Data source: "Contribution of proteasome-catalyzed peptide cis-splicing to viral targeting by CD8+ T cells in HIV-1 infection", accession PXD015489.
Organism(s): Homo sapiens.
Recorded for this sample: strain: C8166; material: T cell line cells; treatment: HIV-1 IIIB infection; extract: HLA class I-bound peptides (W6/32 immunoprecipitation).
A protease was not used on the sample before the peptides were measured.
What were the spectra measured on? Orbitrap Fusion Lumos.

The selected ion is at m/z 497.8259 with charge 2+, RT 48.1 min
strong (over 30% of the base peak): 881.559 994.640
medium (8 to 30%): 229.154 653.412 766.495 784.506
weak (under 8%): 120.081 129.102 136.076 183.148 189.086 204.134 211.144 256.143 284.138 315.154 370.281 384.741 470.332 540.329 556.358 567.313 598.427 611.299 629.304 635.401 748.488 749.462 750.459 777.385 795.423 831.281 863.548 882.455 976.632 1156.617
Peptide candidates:
#1 IPWKKIPL - confident
Chemical formula: C51H83N11O9 | Precursor mass error: -0.3 ppm | Backbone bonds with an ion: 7 of 7 | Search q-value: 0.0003 | Order not fixed by the main ion series: none
Matched peaks:
183.148	a2
211.144	b2
229.154	y2
256.143	internal PW-CO
284.138	internal PW
370.281	internal KKI
470.332	y4
540.329	internal PWKK
556.358	internal WKKI
598.427	y5
635.401	b5-H2O
653.412	b5
748.488	b6-H2O
749.462	b6-NH3
750.459	internal PWKKIP
766.495	b6
784.506	y6
863.548	b7
881.559	y7
994.640	p